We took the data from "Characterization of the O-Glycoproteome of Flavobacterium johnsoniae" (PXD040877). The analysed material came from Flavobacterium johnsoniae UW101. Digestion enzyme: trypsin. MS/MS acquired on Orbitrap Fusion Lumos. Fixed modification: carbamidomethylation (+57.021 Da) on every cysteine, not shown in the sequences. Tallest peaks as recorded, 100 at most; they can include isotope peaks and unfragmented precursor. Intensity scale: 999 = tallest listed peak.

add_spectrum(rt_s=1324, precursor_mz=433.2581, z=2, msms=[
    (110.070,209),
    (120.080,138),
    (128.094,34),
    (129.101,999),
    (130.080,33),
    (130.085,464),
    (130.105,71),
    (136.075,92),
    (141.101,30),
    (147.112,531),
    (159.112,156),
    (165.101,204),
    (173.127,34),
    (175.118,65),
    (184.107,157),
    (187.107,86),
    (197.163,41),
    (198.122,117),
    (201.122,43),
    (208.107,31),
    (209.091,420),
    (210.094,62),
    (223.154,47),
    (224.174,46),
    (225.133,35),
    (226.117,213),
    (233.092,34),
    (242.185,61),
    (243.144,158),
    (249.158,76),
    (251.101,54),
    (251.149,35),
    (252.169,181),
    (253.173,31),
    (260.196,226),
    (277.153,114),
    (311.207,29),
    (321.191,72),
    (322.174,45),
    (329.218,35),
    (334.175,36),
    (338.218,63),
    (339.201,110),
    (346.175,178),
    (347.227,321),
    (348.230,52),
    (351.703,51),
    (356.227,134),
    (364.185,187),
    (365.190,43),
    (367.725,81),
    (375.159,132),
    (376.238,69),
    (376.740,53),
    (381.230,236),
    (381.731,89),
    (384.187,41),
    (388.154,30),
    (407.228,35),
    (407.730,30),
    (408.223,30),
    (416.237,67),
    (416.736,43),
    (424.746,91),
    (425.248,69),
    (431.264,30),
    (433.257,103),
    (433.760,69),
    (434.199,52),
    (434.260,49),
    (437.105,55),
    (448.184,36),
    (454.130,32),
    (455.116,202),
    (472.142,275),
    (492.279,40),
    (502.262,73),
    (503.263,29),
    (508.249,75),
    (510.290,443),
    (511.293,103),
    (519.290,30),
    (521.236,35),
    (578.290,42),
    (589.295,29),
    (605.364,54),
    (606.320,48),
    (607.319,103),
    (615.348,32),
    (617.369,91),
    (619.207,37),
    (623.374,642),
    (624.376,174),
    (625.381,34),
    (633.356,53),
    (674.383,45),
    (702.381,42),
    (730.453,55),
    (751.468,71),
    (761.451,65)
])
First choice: NKLYSLK
Confidence: very high
Error: -6.1 ppm; Bond coverage: 6 of 6; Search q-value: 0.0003; Protein: Large ribosomal subunit protein uL1 (rplA, A5FIJ0); Protein positions: 18-24; Precursor neutral mass: 864.502 Da; Residues the ladder does not order: none
Labelled peaks:
  147.112 y1
  260.196 y2
  347.227 y3
  510.290 y4
  623.374 y5
  751.468 y6
  376.238 y6 2+
  243.144 b2
  356.227 b3
  519.290 b4
  606.320 b5
  129.101 y1-H2O
  130.085 y1-NH3
  242.185 y2-H2O
  329.218 y3-H2O
  492.279 y4-H2O
  605.364 y5-H2O
  367.725 y6-NH3 2+
  225.133 b2-H2O
  226.117 b2-NH3
  338.218 b3-H2O
  339.201 b3-NH3
  502.262 b4-NH3
  589.295 b5-NH3
  702.381 b6-NH3
  424.746 p-NH3 2+
  433.257 p 2+
  346.175 int. LYS-H2O
  364.185 int. LYS
  136.075 Imm-Y
  130.105 y1-H2O iso1
  348.230 y3 iso1
  365.190 int. LYS iso1
  376.740 y6 2+ iso1
  425.248 p-NH3 2+ iso1
  433.760 p 2+ iso1
  434.260 p 2+ iso2
  503.263 b4-NH3 iso1
  511.293 y4 iso1
  624.376 y5 iso1
  625.381 y5 iso2